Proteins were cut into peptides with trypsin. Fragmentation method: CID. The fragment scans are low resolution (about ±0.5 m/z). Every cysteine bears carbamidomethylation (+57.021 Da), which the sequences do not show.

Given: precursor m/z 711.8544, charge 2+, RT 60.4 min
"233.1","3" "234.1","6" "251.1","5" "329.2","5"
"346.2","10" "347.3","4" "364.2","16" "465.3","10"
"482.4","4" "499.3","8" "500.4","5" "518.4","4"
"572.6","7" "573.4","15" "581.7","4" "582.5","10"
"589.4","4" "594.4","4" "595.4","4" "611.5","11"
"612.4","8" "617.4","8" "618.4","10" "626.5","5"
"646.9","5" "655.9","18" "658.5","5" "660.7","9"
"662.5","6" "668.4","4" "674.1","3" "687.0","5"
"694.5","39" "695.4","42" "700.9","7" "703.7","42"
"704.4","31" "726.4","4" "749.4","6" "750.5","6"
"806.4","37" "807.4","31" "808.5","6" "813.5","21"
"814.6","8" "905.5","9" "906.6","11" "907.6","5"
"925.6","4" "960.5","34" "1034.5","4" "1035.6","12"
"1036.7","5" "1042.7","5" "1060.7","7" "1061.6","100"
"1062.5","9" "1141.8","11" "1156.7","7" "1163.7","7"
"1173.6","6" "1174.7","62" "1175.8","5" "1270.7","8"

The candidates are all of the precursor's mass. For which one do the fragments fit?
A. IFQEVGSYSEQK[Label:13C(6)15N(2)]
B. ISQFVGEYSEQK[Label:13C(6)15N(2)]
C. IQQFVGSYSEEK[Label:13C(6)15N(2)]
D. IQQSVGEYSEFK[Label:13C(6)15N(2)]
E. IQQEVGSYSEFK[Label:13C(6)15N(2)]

Candidate A. b and y ions with a match: 10 for A, 4 for B, 4 for C, 2 for D and 3 for E.

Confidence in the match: confident
Fragment ions:
mz,ion
233.1,a(2)
499.3,y(4)
518.4,b(4)
589.4,a(5)
617.4,b(5)
662.5,y(5)
703.7,parent-NH3^2
749.4,y(6)
806.4,y(7)
905.5,y(8)
906.6,b(8)-H2O
907.6,b(8)-H2O isotope
1034.5,y(9)